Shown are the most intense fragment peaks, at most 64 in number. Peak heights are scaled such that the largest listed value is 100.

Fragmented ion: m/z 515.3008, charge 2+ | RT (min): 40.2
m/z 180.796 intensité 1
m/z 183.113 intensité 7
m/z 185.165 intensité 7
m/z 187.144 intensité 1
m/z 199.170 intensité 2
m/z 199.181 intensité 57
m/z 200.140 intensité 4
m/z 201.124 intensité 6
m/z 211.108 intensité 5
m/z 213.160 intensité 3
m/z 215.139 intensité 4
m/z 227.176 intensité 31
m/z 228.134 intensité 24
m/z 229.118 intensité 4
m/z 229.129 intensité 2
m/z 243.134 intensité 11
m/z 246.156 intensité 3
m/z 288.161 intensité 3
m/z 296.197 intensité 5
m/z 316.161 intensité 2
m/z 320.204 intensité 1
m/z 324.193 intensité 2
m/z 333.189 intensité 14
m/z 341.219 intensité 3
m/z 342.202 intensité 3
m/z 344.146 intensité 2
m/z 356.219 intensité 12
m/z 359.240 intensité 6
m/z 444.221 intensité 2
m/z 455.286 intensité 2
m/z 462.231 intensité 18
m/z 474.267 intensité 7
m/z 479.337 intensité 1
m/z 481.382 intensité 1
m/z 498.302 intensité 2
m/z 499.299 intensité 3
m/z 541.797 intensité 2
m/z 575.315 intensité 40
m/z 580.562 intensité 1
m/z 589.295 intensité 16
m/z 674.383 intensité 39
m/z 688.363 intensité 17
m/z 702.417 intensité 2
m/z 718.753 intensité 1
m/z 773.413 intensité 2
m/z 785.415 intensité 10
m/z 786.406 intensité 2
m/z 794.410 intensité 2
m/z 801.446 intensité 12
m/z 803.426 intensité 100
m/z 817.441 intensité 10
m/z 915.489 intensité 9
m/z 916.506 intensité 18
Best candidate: LLEVLESAR
Assignment confidence: secure
Modified residues: none | Formula: C45H80N12O15 | Mass error: +0.4 ppm | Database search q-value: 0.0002 | Protein match: Diaminopimelate decarboxylase (lysA, Q8KCP2) | Residues: 220-228 | Measured neutral mass: 1028.587 Da
Peak assignments:
m/z 180.796 intensité 1 (unknown)
m/z 183.113 intensité 7 (unknown)
m/z 185.165 intensité 7 (VL-CO internal)
m/z 187.144 intensité 1 (unknown)
m/z 199.170 intensité 2 (unknown)
m/z 199.181 intensité 57 (a(2))
m/z 200.140 intensité 4 (unknown)
m/z 201.124 intensité 6 (EV-CO internal)
m/z 211.108 intensité 5 (EV-H2O internal)
m/z 213.160 intensité 3 (VL internal)
m/z 215.139 intensité 4 (LE-CO internal)
m/z 227.176 intensité 31 (b(2))
m/z 228.134 intensité 24 (unknown)
m/z 229.118 intensité 4 (EV internal)
m/z 229.129 intensité 2 (y(2)-NH3)
m/z 243.134 intensité 11 (LE internal)
m/z 246.156 intensité 3 (y(2))
m/z 288.161 intensité 3 (y(5) 2+)
m/z 296.197 intensité 5 (unknown)
m/z 316.161 intensité 2 (y(3)-NH3)
m/z 320.204 intensité 1 (unknown)
m/z 324.193 intensité 2 (LEV-H2O internal)
m/z 333.189 intensité 14 (y(3))
m/z 341.219 intensité 3 (unknown)
m/z 342.202 intensité 3 (LEV internal)
m/z 344.146 intensité 2 (unknown)
m/z 356.219 intensité 12 (b(3))
m/z 359.240 intensité 6 (unknown)
m/z 444.221 intensité 2 (y(4)-H2O)
m/z 455.286 intensité 2 (b(4))
m/z 462.231 intensité 18 (y(4))
m/z 474.267 intensité 7 (unknown)
m/z 479.337 intensité 1 (unknown)
m/z 481.382 intensité 1 (unknown)
m/z 498.302 intensité 2 (unknown)
m/z 499.299 intensité 3 (unknown)
m/z 541.797 intensité 2 (unknown)
m/z 575.315 intensité 40 (y(5))
m/z 580.562 intensité 1 (unknown)
m/z 589.295 intensité 16 (unknown)
m/z 674.383 intensité 39 (y(6))
m/z 688.363 intensité 17 (unknown)
m/z 702.417 intensité 2 (unknown)
m/z 718.753 intensité 1 (unknown)
m/z 773.413 intensité 2 (unknown)
m/z 785.415 intensité 10 (y(7)-H2O)
m/z 786.406 intensité 2 (y(7)-NH3)
m/z 794.410 intensité 2 (unknown)
m/z 801.446 intensité 12 (unknown)
m/z 803.426 intensité 100 (y(7))
m/z 817.441 intensité 10 (unknown)
m/z 915.489 intensité 9 (unknown)
m/z 916.506 intensité 18 (y(8))
Likely co-fragmented peptide: INIVDDLAR (2+), giving 228.134 b(2), 341.219 b(3), 359.240 y(3), 474.267 y(4), 589.295 y(5), 688.363 y(6), 801.446 y(7), 915.489 y(8)

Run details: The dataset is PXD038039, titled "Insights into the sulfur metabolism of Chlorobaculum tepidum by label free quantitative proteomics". Sample: Chlorobaculum tepidum TLS. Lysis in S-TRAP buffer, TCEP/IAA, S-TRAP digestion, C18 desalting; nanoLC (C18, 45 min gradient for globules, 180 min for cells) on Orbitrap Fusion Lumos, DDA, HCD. The sample: material: extracellular sulfur globules; time: 20 hours post incubation. Enzyme used for proteolysis: trypsin. The data were collected using HCD fragmentation.